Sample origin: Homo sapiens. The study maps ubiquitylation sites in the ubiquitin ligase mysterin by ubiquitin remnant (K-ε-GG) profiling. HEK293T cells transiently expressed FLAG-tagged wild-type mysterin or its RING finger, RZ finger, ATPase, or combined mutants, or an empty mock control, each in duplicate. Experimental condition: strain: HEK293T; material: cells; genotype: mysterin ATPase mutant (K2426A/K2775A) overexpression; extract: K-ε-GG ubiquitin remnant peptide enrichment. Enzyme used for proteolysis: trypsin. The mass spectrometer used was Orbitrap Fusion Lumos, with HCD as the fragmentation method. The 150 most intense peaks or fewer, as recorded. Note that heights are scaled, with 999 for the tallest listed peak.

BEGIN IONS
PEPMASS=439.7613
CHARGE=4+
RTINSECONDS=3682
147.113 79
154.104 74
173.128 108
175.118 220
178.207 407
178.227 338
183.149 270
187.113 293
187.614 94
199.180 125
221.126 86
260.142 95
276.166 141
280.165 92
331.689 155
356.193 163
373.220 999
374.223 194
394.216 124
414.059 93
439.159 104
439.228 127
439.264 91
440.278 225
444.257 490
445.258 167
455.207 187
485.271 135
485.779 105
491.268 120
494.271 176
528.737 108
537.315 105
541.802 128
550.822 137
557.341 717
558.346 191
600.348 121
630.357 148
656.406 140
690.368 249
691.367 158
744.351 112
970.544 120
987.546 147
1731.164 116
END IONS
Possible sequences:
1. RK(+114.04)QYPISLVLAPTR [0.99]
Modifications: a diglycine remnant of ubiquitin on K2
Monoisotopic mass: 1755.0155 Da
Cleavages seen: 9 of 13
Peak assignments:
175.118  y1
276.166  y2
373.220  y3
187.113  y3++
444.257  y4
557.341  y5
656.406  y6
690.368  b4
394.216  b5++
987.546  b7
494.271  b7++
550.822  b8++
600.348  b9++
356.193  y3-NH3
485.271  b7-H2O++
541.802  b8-H2O++
187.614  y3++ iso1
374.223  y3 iso1
445.258  y4 iso1
558.346  y5 iso1
691.367  b4 iso1